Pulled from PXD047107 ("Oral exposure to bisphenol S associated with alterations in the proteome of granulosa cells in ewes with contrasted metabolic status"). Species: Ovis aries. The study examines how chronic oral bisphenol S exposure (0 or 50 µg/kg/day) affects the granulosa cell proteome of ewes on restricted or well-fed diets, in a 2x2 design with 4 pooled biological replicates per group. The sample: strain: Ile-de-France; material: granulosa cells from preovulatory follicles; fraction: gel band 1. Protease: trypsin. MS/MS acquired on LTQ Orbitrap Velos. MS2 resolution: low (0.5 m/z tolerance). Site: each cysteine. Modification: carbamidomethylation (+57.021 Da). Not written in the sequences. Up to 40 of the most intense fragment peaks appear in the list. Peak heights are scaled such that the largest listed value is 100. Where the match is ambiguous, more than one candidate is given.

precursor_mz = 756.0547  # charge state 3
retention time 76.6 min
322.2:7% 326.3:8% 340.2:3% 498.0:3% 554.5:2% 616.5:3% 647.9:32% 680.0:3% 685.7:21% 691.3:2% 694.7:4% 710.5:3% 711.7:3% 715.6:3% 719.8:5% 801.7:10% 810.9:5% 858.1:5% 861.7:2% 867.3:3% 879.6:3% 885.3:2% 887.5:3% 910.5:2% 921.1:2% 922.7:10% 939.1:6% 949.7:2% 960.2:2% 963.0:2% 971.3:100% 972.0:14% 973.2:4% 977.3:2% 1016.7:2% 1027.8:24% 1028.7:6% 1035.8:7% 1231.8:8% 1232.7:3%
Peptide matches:
- LVLPELTLRPGGASYDM(+15.99)DFR, 90%
Chemical formula: C101H160N26O31S | Monoisotopic mass: 2265.1464 Da | Precursor error: -1.8 ppm | Precursor neutral mass: 2265.142 Da | Order taken from the database: L1-V2, T7-L8, P10-D18, F19-R20
Annotated peaks: 322.2 [y2], 326.3 [b3], 616.5 [y11++], 647.9 [y17+++], 801.7 [y14++], 858.1 [y15++], 861.7 [b8-H2O], 879.6 [b8], 922.7 [y16++], 971.3 [y17++], 1027.8 [y18++], 1035.8 [b9]